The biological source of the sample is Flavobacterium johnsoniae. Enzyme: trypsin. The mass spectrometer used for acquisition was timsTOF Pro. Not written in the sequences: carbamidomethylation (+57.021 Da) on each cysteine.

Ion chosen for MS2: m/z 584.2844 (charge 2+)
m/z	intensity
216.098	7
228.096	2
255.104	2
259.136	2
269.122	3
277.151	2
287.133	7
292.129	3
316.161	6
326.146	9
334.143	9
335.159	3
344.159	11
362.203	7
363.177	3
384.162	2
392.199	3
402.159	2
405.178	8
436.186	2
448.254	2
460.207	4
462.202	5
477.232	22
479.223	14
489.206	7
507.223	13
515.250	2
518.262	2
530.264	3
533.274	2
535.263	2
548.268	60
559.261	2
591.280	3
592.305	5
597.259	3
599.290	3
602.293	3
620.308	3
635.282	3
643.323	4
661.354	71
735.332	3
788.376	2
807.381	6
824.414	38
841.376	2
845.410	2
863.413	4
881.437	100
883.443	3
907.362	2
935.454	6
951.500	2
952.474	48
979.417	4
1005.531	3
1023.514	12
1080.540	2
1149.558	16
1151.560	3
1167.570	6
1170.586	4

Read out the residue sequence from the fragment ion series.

Precursor: m/z 584.2844; charge: 2+; neutral mass: 1166.554 Da.

Stepping through the y ions from the C-terminus, beginning from water plus a proton (19.018):
y 362.203: +343.185 = an unassigned stretch
y 477.232: +115.029 = D
y 548.268: +71.036 = A
y 661.354: +113.086 = L/I
y 824.414: +163.060 = Y
y 881.437: +57.023 = G
y 952.474: +71.037 = A
y 1023.514: +71.040 = A
y 1080.540: +57.026 = G
Subtract the last y ion from the whole peptide (MH+): 87.02 = S

b series, reading in from the N-terminus, initial value a proton (1.007):
b 216.098: +215.091 = possibly N + T, or Q + S
b 287.133: +71.035 = A
b 344.159: +57.026 = G
b 507.223: +163.064 = Y
b 620.308: +113.085 = L/I

These steps get as far as SGAAGYLAD[343.185 Da], leaving the gaps open. Each L may be isoleucine.

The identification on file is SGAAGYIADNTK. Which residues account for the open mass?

NTK weighs 343.186, for the gap of 343.185.
Whole peptide: calculated 1166.557 Da, measured 1166.554.

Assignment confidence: 0.99
Ions assigned: b3 (216.098), b4-H2O (269.122), b4 (287.133), internal-AGY (292.129), a5 (316.161), b5-H2O (326.146), b5 (344.159), y3 (362.203), y4-NH3 (460.207), y4 (477.232), a6 (479.223), b6-H2O (489.206), b6 (507.223), y5-H2O (530.264), y5 (548.268), b7-H2O (602.293), b7 (620.308), y6 (661.354), y7-NH3 (807.381), y7 (824.414), y8 (881.437), y9-NH3 (935.454), y9 (952.474), y10 (1023.514), y11 (1080.540), p (1167.570)